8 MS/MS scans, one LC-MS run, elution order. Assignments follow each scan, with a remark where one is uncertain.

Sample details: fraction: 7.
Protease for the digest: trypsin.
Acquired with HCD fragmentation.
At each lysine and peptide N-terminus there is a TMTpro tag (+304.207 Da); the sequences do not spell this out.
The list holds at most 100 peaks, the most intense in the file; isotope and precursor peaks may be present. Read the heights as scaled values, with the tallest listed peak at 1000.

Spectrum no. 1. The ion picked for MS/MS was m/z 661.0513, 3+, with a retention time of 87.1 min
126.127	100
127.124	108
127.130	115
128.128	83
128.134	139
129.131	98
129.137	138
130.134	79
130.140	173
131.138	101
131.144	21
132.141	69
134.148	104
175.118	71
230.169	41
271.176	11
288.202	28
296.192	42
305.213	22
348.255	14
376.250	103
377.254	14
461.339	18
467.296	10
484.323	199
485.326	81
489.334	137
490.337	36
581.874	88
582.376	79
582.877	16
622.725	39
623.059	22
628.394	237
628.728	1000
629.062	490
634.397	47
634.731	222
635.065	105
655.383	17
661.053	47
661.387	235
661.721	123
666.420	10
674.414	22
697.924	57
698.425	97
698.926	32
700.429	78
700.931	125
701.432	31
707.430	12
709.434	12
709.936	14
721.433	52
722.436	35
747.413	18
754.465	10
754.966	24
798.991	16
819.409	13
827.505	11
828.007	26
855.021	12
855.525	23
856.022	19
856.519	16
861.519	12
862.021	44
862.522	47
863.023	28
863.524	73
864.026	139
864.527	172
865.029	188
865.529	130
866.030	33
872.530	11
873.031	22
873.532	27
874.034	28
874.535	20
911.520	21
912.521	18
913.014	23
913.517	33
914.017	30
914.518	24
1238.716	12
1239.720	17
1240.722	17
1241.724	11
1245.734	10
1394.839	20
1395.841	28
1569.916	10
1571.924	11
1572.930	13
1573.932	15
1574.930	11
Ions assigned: y1 (175.118) | y2 (288.202) | y4 (484.323) | y7 (819.409) | b1 (376.250) | b2 (489.334) | b6²⁺ (581.874) | y2-NH3 (271.176) | y4-NH3 (467.296) | y7-H3PO4 (721.433) | y11-H3PO4 (1394.839) | y11-H3PO4²⁺ (697.924) | y12-H3PO4²⁺ (754.465) | b9-H3PO4²⁺ (700.429) | a1 (348.255) | a2 (461.339) | parent-H3PO4³⁺ (628.394) | parent-NH3³⁺ (655.383) | parent³⁺ (661.053) | int PSGK (674.414) | intact tag (305.213) | reporter (126.127) | reporter (127.124) | reporter (127.130) | reporter (128.128) | reporter (128.134) | reporter (129.131) | reporter (129.137) | reporter (130.134) | reporter (130.140) | reporter (131.138) | reporter (131.144) | reporter (132.141) | reporter (134.148) | b1 isotope (377.254) | y4 isotope (485.326) | b2 isotope (490.337) | b6²⁺ isotope (582.376) | b6²⁺ 2nd isotope (582.877) | b9-H3PO4²⁺ isotope (700.931) | b9-H3PO4²⁺ 2nd isotope (701.432) | y7-H3PO4 isotope (722.436) | y11-H3PO4 isotope (1395.841)
Candidate: AIPSGKPAS(+79.97)PVLR
Reliability: 98%

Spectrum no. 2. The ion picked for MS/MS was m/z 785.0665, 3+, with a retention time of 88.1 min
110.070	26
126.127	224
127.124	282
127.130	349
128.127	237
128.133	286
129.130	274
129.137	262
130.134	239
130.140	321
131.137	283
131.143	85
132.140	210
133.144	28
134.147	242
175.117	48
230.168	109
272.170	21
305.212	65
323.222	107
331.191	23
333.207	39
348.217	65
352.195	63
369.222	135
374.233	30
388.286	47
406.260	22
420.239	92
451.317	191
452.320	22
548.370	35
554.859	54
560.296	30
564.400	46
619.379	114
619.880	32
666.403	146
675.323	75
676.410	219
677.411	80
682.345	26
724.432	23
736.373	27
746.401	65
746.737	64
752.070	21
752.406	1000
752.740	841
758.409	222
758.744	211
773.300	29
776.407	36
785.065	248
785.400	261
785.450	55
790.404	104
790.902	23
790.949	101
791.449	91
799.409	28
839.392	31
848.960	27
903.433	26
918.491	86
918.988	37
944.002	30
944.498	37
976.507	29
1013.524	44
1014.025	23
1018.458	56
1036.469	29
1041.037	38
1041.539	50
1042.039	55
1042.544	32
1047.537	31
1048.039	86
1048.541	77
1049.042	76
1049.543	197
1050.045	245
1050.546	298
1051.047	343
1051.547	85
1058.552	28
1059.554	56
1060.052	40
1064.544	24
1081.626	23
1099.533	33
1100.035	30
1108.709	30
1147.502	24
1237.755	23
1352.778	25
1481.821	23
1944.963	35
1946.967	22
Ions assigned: y1 (175.117) | y2 (272.170) | y3 (369.222) | y6 (676.410) | y7 (1108.709) | y7²⁺ (554.859) | y8 (1237.755) | y8²⁺ (619.379) | y9 (1352.778) | y10 (1481.821) | y11²⁺ (790.949) | b1 (420.239) | b4 (773.300) | b9²⁺ (839.392) | y3-NH3 (352.195) | y14-H3PO4²⁺ (918.491) | b3-H3PO4 (560.296) | b4-H3PO4 (675.323) | b6-H3PO4 (903.433) | b7-H3PO4 (1018.458) | b8-H3PO4 (1147.502) | b9-H3PO4²⁺ (790.404) | b12-H3PO4²⁺ (944.002) | parent-H3PO4³⁺ (752.406) | parent³⁺ (785.065) | intact tag (305.212) | reporter (126.127) | reporter (127.124) | reporter (127.130) | reporter (128.127) | reporter (128.133) | reporter (129.130) | reporter (129.137) | reporter (130.134) | reporter (130.140) | reporter (131.137) | reporter (131.143) | reporter (132.140) | reporter (133.144) | reporter (134.147) | y8²⁺ isotope (619.880) | y6 isotope (677.411) | parent-H3PO4³⁺ isotope (752.740) | parent³⁺ isotope (785.400) | b9-H3PO4²⁺ isotope (790.902) | y11²⁺ isotope (791.449) | y14-H3PO4²⁺ isotope (918.988) | b12-H3PO4²⁺ isotope (944.498)
Candidate: DAS(+79.97)DVEDEKPPLPPR
Reliability: 98%

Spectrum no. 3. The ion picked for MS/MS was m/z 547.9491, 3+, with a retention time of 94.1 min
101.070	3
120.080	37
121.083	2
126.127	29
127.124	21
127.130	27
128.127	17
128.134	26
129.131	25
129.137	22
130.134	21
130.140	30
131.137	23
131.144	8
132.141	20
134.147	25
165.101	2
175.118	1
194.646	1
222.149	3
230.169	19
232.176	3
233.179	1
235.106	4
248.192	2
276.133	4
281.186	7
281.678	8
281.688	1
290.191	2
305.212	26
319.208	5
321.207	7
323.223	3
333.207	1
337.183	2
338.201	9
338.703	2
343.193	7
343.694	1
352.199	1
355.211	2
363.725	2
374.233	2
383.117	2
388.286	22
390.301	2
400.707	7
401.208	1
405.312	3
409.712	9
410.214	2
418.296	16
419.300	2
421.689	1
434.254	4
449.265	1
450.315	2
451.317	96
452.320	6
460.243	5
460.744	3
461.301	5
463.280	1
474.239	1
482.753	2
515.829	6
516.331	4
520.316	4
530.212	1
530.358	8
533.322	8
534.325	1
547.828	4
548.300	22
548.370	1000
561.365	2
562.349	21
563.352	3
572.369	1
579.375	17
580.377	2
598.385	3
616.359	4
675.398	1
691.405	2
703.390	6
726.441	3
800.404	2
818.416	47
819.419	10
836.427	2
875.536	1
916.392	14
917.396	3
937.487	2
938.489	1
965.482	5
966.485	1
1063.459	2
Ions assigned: y1 (451.317) | y2 (579.375) | y2²⁺ (290.191) | b2 (463.280) | b3 (562.349) | y2-H2O (561.365) | y2-NH3²⁺ (281.678) | b4-H2O (691.405) | immonium Q (101.070) | immonium F (120.080) | intact tag (305.212) | reporter (126.127) | reporter (127.124) | reporter (127.130) | reporter (128.127) | reporter (128.134) | reporter (129.131) | reporter (129.137) | reporter (130.134) | reporter (130.140) | reporter (131.137) | reporter (131.144) | reporter (132.141) | reporter (134.147) | immonium F isotope (121.083) | y1 isotope (452.320) | b3 isotope (563.352) | y2 isotope (580.377)
Candidate: SAVFS(+79.97)DAQK at M+1
Reliability: 80%

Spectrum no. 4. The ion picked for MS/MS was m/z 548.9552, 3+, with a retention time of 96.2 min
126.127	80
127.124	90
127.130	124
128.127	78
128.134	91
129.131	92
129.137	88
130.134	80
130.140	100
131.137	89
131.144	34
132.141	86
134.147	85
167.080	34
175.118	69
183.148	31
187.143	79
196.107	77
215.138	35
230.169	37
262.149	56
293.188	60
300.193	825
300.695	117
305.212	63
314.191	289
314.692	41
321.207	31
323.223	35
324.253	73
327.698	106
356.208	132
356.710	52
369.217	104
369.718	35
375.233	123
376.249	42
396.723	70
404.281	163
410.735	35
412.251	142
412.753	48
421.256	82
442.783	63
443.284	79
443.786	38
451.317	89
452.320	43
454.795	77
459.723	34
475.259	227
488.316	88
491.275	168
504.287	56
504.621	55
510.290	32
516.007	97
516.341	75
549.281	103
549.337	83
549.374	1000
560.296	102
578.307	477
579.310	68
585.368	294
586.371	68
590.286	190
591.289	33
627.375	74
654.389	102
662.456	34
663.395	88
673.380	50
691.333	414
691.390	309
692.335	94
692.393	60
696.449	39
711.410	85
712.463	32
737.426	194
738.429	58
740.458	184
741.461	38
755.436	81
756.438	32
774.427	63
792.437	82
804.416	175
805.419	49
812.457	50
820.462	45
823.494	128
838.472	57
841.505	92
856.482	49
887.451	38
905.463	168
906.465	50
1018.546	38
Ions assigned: y1 (175.118) | y2 (262.149) | y3 (375.233) | y4 (488.316) | y5 (585.368) | y5²⁺ (293.188) | b1 (376.249) | b2 (491.275) | b3 (578.307) | b4 (691.390) | b5 (792.437) | y6-H3PO4 (654.389) | y6-H3PO4²⁺ (327.698) | y7-H3PO4 (755.436) | y8-H3PO4 (856.482) | b3-H2O (560.296) | b4-H2O (673.380) | b5-H2O (774.427) | a4 (663.395) | intact tag (305.212) | reporter (126.127) | reporter (127.124) | reporter (127.130) | reporter (128.127) | reporter (128.134) | reporter (129.131) | reporter (129.137) | reporter (130.134) | reporter (130.140) | reporter (131.137) | reporter (131.144) | reporter (132.141) | reporter (134.147) | b3 isotope (579.310) | y5 isotope (586.371) | b4 isotope (692.393) | y7-H3PO4 isotope (756.438)
Candidate: ADSLTTS(+79.97)PILSR
Reliability: 99%

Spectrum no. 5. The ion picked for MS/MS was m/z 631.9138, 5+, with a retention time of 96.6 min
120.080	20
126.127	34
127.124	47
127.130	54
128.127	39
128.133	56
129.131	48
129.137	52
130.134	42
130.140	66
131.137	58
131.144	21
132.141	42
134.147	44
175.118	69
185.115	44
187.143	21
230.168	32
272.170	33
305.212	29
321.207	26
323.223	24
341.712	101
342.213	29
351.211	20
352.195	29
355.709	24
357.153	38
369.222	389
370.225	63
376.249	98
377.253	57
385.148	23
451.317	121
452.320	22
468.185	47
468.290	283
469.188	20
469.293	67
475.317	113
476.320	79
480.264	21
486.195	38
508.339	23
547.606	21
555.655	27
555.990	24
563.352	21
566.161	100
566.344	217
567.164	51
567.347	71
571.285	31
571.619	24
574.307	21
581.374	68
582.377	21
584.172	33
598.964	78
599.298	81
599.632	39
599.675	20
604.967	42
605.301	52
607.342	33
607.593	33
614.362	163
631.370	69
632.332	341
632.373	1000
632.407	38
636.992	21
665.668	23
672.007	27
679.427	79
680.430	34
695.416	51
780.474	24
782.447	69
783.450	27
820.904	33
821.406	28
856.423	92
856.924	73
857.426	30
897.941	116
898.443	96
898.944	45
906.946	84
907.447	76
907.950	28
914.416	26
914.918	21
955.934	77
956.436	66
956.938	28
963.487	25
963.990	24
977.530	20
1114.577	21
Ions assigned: y1 (175.118) | y2 (272.170) | y3 (369.222) | y3²⁺ (185.115) | y4 (468.290) | y5 (581.374) | y6 (695.416) | y7 (782.447) | y11 (1114.577) | b1 (376.249) | b2 (475.317) | b15²⁺ (914.416) | y3-H2O (351.211) | y3-NH3 (352.195) | b16-H2O²⁺ (955.934) | intact tag (305.212) | reporter (126.127) | reporter (127.124) | reporter (127.130) | reporter (128.127) | reporter (128.133) | reporter (129.131) | reporter (129.137) | reporter (130.134) | reporter (130.140) | reporter (131.137) | reporter (131.144) | reporter (132.141) | reporter (134.147) | y3 isotope (370.225) | y4 isotope (469.293) | y5 isotope (582.377) | y7 isotope (783.450) | b15²⁺ isotope (914.918) | b16-H2O²⁺ isotope (956.436) | b16-H2O²⁺ 2nd isotope (956.938)
Candidate: AVSS(+79.97)PPTS(+79.97)PRPGSAATISSSASNIVPPR
Reliability: 65%
Close rivals: AVSS(+79.97)PPT(+79.97)SPRPGSAATISSSASNIVPPR (15%); AVSS(+79.97)PPTSPRPGS(+79.97)AATISSSASNIVPPR (10%)
The fragments leave the site open.

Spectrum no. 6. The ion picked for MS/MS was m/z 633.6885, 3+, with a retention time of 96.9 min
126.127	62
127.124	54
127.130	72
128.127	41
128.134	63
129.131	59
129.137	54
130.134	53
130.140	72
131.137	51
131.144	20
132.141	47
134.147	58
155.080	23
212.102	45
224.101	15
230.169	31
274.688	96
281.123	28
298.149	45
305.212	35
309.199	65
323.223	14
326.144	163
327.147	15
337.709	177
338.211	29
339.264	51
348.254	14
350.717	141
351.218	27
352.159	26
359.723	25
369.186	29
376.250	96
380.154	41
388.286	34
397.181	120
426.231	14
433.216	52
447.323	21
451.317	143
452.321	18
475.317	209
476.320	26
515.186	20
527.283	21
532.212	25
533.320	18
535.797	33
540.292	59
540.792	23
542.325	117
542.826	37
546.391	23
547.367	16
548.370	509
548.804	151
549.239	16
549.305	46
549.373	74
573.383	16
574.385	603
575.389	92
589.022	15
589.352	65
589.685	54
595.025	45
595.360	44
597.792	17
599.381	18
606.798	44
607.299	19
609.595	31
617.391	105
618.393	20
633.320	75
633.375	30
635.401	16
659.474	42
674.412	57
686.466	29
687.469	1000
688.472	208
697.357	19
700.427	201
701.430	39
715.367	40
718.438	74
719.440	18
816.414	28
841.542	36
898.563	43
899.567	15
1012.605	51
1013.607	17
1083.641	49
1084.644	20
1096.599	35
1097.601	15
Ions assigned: y1 (451.317) | y2 (548.370) | y2²⁺ (274.688) | y3 (715.367) | y4 (816.414) | y9²⁺ (606.798) | b1 (376.250) | b2 (475.317) | b3 (574.385) | b4 (687.469) | b6 (841.542) | b7 (898.563) | b8 (1012.605) | b9 (1083.641) | y3-H3PO4 (617.391) | y3-H2O (697.357) | y3-H3PO4²⁺ (309.199) | y4-H3PO4 (718.438) | y4-H3PO4²⁺ (359.723) | y9-H2O²⁺ (597.792) | a1 (348.254) | a2 (447.323) | a3 (546.391) | a4 (659.474) | int PG (155.080) | int PGG (212.102) | int PGGN (326.144) | int PGGNA (397.181) | intact tag (305.212) | reporter (126.127) | reporter (127.124) | reporter (127.130) | reporter (128.127) | reporter (128.134) | reporter (129.131) | reporter (129.137) | reporter (130.134) | reporter (130.140) | reporter (131.137) | reporter (131.144) | reporter (132.141) | reporter (134.147) | int PGGN isotope (327.147) | y1 isotope (452.321) | b2 isotope (476.320) | b3 isotope (575.389) | y9²⁺ isotope (607.299) | y3-H3PO4 isotope (618.393) | b4 isotope (688.472) | y4-H3PO4 isotope (719.440) | b7 isotope (899.567) | b8 isotope (1013.607) | b9 isotope (1084.644)
Candidate: AVVLPGGNATS(+79.97)PK
Reliability: 99%

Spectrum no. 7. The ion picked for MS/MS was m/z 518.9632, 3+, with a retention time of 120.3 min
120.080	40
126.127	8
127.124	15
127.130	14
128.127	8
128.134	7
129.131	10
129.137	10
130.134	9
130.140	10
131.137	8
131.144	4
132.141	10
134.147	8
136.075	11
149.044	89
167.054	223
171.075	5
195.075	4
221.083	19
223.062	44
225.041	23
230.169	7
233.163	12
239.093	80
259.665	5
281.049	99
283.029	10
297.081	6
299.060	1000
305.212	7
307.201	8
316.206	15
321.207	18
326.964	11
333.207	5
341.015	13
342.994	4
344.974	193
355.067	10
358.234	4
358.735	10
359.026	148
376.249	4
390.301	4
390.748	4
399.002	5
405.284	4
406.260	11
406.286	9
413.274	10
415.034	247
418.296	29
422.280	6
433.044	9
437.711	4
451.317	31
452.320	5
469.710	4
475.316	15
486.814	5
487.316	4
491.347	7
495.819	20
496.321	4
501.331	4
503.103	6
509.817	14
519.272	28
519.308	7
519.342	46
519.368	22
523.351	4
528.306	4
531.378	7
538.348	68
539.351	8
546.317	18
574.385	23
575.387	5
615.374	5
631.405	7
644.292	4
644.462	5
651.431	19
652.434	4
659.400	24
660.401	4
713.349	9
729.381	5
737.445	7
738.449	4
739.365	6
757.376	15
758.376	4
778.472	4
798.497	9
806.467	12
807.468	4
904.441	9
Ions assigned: y1 (451.317) | y2 (538.348) | y3 (651.431) | y4 (798.497) | b1 (376.249) | b3 (644.292) | b4 (757.376) | b5 (904.441) | y4-H2O²⁺ (390.748) | b3-H3PO4 (546.317) | b4-H3PO4 (659.400) | b4-H2O (739.365) | b5-H3PO4 (806.467) | immonium F (120.080) | intact tag (305.212) | reporter (126.127) | reporter (127.124) | reporter (127.130) | reporter (128.127) | reporter (128.134) | reporter (129.131) | reporter (129.137) | reporter (130.134) | reporter (130.140) | reporter (131.137) | reporter (131.144) | reporter (132.141) | reporter (134.147) | y1 isotope (452.320) | y2 isotope (539.351) | y3 isotope (652.434) | b4-H3PO4 isotope (660.401) | b4 isotope (758.376) | b5-H3PO4 isotope (807.468)
Candidate: AS(+79.97)TIFLSK
Reliability: 50%
Close rivals: AST(+79.97)IFLSK (30%)
The fragments leave the site open.

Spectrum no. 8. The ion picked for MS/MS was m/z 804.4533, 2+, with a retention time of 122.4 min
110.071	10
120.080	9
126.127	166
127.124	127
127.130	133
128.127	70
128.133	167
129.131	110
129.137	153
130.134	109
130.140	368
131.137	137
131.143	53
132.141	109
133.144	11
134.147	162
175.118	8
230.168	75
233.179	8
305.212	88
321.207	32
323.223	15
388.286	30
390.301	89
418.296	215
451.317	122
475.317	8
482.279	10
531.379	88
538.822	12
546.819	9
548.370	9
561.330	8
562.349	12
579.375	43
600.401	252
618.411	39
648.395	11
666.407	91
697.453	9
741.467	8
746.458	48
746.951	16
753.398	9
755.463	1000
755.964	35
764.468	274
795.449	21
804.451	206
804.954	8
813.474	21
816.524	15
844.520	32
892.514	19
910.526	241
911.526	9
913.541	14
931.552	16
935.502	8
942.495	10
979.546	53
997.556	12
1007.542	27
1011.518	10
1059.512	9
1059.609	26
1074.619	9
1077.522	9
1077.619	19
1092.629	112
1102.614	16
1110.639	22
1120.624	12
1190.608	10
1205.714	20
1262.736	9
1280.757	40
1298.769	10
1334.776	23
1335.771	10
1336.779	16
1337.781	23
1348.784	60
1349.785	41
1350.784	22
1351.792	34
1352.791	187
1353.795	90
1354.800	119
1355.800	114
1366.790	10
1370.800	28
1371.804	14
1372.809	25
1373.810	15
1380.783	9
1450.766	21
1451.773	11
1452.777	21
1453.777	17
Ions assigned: y1 (451.317) | y2 (579.375) | y3 (666.407) | y4 (813.474) | y5 (910.526) | y6 (1077.522) | y7 (1190.608) | b1 (418.296) | b2 (531.379) | b5 (942.495) | y2-NH3 (562.349) | y3-H2O (648.395) | y5-H2O (892.514) | y6-H3PO4 (979.546) | y6-H2O (1059.512) | y7-H3PO4 (1092.629) | y7-H3PO4²⁺ (546.819) | b3-H3PO4 (600.401) | b4-H3PO4 (697.453) | b5-H3PO4 (844.520) | b6-H3PO4 (931.552) | b6-H2O (1011.518) | b7-H3PO4 (1059.609) | a1 (390.301) | parent-H3PO4²⁺ (755.463) | parent-H2O²⁺ (795.449) | parent²⁺ (804.451) | immonium F (120.080) | intact tag (305.212) | reporter (126.127) | reporter (127.124) | reporter (127.130) | reporter (128.127) | reporter (128.133) | reporter (129.131) | reporter (129.137) | reporter (130.134) | reporter (130.140) | reporter (131.137) | reporter (131.143) | reporter (132.141) | reporter (133.144) | reporter (134.147) | parent-H3PO4²⁺ isotope (755.964) | parent²⁺ isotope (804.954) | y5 isotope (911.526)
Candidate: ILS(+79.97)PFSQK
Reliability: 99%